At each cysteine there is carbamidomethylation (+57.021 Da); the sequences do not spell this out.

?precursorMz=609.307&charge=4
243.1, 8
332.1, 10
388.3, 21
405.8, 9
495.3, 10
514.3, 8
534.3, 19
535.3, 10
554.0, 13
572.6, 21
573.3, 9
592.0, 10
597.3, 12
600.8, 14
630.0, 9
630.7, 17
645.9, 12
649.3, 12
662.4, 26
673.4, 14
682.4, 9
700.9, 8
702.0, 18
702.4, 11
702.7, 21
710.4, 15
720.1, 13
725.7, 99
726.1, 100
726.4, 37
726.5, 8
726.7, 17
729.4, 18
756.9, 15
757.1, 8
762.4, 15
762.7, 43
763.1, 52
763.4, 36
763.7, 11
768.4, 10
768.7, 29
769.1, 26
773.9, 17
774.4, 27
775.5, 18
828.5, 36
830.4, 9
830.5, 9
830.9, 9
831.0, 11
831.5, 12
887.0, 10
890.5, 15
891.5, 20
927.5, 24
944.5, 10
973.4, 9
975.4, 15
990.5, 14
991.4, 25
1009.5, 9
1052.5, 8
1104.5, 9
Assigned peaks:
- y4, 534.3
- y5, 662.4
- y7, 890.5
- y8++, 495.3
- y12++, 773.9
- y15++, 944.5
- y16++, 1009.5
- y17++, 1052.5
- y18+++, 726.1
- y11-H2O++, 700.9
- b2-NH3, 243.1
- y6++ or b7++, 388.3
- y14+++ or b15+++, 592.0
- b14++ or y13++, 830.4
- b15++ or y14++, 887.0
Candidate peptides: {"MQASEDLLKEHYVDLKDRPF": 0.99}
Modified residues: none; Molecular formula: C108H168N28O34S; Calculated monoisotopic mass: 2433.1998 Da; Matched intensity: 23%; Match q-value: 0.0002

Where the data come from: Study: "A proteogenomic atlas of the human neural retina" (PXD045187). The sample material stems from Homo sapiens. Experimental condition: material: neural retina; clinical group: healthy (no visual impairment). The proteins were cleaved with chymotrypsin. Instrument = timsTOF Pro 2. Fragment masses are of low resolution, good to about 0.5 m/z.